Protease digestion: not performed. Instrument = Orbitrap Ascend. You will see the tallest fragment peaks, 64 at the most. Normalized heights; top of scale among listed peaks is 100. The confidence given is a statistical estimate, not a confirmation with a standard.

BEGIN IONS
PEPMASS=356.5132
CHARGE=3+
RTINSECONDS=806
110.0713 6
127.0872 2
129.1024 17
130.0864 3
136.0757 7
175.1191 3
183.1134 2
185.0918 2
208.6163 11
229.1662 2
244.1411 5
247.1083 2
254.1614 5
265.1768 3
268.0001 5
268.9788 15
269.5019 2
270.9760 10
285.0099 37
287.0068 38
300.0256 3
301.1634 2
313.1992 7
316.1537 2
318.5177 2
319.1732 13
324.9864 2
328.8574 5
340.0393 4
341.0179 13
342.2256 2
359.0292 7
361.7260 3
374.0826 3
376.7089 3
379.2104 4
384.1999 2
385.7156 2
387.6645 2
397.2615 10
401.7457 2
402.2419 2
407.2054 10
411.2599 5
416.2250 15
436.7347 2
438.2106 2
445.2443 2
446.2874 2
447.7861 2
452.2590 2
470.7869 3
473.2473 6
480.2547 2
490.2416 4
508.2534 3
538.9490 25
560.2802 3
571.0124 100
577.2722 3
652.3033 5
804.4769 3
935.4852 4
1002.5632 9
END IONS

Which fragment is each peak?
175.1191 y1 +R, 319.1732 y3 +GS, 416.2250 y4 +P, 208.6163 y4++, 473.2473 y5 +G, 560.2802 y6 +S, 244.1411 b2 +RS, 407.2054 b3 +Y, 508.2534 b4 +T, 652.3033 b6 +SG, 301.1634 y3-H2O, 490.2416 b4-H2O, 577.2722 b5-H2O, 379.2104 a3, 480.2547 a4, 136.0757 imm(Y)

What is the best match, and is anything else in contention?
RSYTSGPGSR (prob. 0.99)

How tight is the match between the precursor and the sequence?
We calculate m/z 356.5125, so the error is +2.1 ppm.